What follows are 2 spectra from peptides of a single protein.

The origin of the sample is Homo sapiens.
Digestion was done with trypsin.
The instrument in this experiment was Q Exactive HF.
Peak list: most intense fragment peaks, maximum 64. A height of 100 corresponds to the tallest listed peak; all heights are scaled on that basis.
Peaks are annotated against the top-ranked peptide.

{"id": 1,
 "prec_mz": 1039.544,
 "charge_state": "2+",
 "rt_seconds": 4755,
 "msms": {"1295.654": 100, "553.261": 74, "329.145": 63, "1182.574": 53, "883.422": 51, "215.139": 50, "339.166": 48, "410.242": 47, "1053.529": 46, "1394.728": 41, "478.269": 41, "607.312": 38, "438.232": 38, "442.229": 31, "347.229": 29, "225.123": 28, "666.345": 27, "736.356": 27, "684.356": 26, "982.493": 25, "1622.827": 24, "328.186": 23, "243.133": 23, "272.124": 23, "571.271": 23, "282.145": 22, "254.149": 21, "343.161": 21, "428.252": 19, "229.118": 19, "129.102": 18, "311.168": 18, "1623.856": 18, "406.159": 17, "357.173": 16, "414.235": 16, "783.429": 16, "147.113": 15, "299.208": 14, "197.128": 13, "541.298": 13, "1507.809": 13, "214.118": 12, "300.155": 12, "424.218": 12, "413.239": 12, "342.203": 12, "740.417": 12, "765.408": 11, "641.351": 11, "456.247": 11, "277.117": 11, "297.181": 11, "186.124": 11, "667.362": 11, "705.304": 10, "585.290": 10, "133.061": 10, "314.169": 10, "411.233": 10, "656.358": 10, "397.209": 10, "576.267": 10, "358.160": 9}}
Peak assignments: 147.11 y1, 347.23 y3, 478.27 y4, 607.31 y5, 736.36 y6, 883.42 y7, 982.49 y8, 1053.53 y9, 1182.57 y10, 1295.65 y11, 1394.73 y12, 1507.81 y13, 1622.83 y14, 243.13 b2, 300.16 b3, 357.17 b4, 456.25 b5, 571.27 b6, 684.36 b7, 783.43 b8, 129.10 y1-H2O, 225.12 b2-H2O, 282.15 b3-H2O, 339.17 b4-H2O, 438.23 b5-H2O, 553.26 b6-H2O, 666.35 b7-H2O, 765.41 b8-H2O, 215.14 a2, 428.25 a5, 656.36 a7, 214.12 internal GGV, 229.12 internal DL, 272.12 internal GVD, 277.12 internal FE, 314.17 internal IEA, 328.19 internal VDL, 329.15 internal GGVD, 342.20 internal VIE, 406.16 internal FEE, 413.24 internal VIEA
Top candidate: ELGGVDLVIEAVFEEMSLK (99%)

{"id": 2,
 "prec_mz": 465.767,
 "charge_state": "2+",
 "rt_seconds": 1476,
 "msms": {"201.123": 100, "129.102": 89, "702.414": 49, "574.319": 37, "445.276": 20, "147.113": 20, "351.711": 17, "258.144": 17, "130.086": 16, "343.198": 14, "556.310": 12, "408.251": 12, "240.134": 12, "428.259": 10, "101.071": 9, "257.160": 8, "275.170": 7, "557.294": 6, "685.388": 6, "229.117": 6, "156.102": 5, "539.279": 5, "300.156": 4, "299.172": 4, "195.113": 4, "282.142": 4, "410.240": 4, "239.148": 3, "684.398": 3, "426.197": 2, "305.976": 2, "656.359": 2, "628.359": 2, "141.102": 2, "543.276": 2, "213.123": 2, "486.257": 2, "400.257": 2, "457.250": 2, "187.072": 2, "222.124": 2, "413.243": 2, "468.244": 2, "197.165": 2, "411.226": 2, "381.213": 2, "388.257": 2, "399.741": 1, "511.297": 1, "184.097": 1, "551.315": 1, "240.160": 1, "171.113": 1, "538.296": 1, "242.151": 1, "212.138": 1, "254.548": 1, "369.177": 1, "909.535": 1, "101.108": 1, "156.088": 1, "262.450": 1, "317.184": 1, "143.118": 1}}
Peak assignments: 147.11 y1, 275.17 y2, 388.26 y3, 445.28 y4, 574.32 y5, 702.41 y6, 351.71 y6++, 408.25 y7++, 229.12 b2, 486.26 b4, 543.28 b5, 656.36 b6, 129.10 y1-H2O, 130.09 y1-NH3, 257.16 y2-H2O, 258.14 y2-NH3, 556.31 y5-H2O, 557.29 y5-NH3, 684.40 y6-H2O, 685.39 y6-NH3, 343.20 y6-NH3++, 399.74 y7-NH3++, 468.24 b4-H2O, 201.12 a2, 457.25 precursor-NH3++, 143.12 internal GL-CO, 171.11 internal GL, 187.07 internal EG, 242.15 internal LQ, 299.17 internal GLQ, 300.16 internal EGL, 101.07 imm(Q), 101.11 imm(K)
Top candidate: DIKEGLQK (99%)

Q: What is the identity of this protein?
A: Peroxisomal bifunctional enzyme (EHHADH, Q08426).

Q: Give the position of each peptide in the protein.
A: DIKEGLQK (31-38), ELGGVDLVIEAVFEEMSLK (371-389).

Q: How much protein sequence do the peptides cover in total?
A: 4% coverage, from 27 of 723 residues.